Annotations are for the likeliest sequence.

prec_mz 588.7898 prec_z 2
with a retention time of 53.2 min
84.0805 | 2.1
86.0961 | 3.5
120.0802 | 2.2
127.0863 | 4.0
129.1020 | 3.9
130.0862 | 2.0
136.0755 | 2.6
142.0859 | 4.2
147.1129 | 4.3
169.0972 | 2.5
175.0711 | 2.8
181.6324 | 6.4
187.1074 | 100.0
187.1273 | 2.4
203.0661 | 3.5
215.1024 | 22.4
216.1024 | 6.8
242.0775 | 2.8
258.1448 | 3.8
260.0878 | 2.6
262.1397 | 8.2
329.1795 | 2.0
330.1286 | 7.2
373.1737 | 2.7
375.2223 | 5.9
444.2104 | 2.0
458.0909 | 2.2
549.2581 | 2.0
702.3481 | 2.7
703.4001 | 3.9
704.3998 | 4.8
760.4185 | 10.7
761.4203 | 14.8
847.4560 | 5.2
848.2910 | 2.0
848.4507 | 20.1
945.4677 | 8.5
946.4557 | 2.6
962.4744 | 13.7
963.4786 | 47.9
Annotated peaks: 84.08 is Imm-K-NH3; 86.10 is Imm-L/I; 129.10 is y1-H2O+; 130.09 is y1-NH3+; 147.11 is y1+; 175.07 is internal DS-CO; 187.11 is a2+; 203.07 is internal DS; 215.10 is b2+; 242.08 is internal DSG-H2O; 258.14 is internal SGL; 260.09 is internal DSG; 262.14 is y2+; 329.18 is internal LSQ; 330.13 is b3+; 373.17 is internal DSGL; 375.22 is y3+; 444.21 is internal SQLD; 703.40 is y6+; 760.42 is y7+; 847.46 is y8+; 962.47 is y9+
Proposed sequence: DVDSGLSQLDK - firm
PTMs: none
Formula: C48H81N13O21
Theoretical neutral mass: 1175.5670 Da
Intensity explained: 61%
Cleavages seen: 7 of 10
Source protein: 26S proteasome non-ATPase regulatory subunit 2 homolog A (RPN1A, Q9SIV2)
Location: 426-436
Organism: Arabidopsis thaliana
Precursor neutral mass: 1175.565 Da

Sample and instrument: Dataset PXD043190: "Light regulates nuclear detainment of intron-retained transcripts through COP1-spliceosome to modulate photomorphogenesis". The sample analysed here came from Arabidopsis thaliana. Sample details: genotype: DCS2 overexpression (YFP tag); treatment: immunoprecipitation bait DCS2 (YFP tag). Protease for the digest: trypsin. The peptide ions were fragmented by HCD; the mass spectrometer was Orbitrap Fusion.